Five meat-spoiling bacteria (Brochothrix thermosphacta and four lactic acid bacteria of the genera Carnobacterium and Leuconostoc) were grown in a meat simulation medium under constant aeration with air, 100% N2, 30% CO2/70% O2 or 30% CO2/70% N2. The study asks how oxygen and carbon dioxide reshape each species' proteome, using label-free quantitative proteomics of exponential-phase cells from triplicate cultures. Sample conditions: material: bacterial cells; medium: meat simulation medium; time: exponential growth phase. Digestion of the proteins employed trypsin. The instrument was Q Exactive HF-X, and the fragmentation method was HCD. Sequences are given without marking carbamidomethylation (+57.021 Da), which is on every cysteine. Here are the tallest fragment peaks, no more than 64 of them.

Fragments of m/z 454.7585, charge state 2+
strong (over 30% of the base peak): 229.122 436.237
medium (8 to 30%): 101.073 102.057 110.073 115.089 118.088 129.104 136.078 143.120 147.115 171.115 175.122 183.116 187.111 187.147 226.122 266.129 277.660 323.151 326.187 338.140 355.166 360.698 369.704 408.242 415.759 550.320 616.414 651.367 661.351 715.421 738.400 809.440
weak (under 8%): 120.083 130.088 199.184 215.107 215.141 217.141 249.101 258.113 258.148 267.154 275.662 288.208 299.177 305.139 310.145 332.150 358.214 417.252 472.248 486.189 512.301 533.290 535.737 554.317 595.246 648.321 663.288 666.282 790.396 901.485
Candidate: VASPHELR - 99%
Mods: none
Chemical formula: C39H65N13O12
Error: +16.4 ppm
Measured neutral mass: 907.502 Da
Termini: one end was not made by the enzyme
Order not shown by the fragments: none
Peak assignments: immonium E 102.06; immonium H 110.07; a2 143.12; b2 171.12; y1 175.12; b3 258.15; y4++ 277.66; y2 288.21; y5++ 326.19; y6-H2O++ 360.70; y6++ 369.70; y3 417.25; y4 554.32; y5 651.37; y6 738.40; y7 809.44